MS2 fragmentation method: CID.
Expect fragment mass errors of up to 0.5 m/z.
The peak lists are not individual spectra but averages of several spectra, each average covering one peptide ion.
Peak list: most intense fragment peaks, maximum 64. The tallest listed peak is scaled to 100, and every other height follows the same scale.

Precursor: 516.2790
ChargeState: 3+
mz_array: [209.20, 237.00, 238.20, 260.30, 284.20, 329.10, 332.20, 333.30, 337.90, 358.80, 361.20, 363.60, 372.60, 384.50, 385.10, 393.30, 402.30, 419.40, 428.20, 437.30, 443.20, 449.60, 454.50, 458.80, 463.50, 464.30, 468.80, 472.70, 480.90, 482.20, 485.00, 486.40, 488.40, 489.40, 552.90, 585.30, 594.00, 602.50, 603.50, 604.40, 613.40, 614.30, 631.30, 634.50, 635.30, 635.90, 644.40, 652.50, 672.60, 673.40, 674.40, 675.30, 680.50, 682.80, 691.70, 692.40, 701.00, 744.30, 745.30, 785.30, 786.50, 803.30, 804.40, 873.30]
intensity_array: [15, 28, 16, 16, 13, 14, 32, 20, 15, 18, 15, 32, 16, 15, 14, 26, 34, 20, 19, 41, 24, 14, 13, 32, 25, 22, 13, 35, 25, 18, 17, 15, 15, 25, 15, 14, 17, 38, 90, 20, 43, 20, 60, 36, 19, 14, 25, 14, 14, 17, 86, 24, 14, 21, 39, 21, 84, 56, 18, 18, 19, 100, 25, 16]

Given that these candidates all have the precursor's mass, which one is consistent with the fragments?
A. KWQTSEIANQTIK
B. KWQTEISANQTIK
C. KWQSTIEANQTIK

C, peptide KWQSTIEANQTIK.

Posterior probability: 99%
Peak identities:
y2 260.30
y6(2+) 337.90
y3 361.20
b6(2+) 372.60
y7(2+) 402.30
b7(2+) 437.30
b3 443.20
y8(2+) 458.80
b8(2+) 472.70
y4 489.40
y10(2+) 552.90
b10(2+) 594.00
y5 603.50
y5 iso1 604.40
b5 631.30
b11(2+) 644.40
y6 674.40
y6 iso1 675.30
b12(2+) 701.00
b6 744.30
b6 iso1 745.30
y7 803.30
y7 iso1 804.40
b7 873.30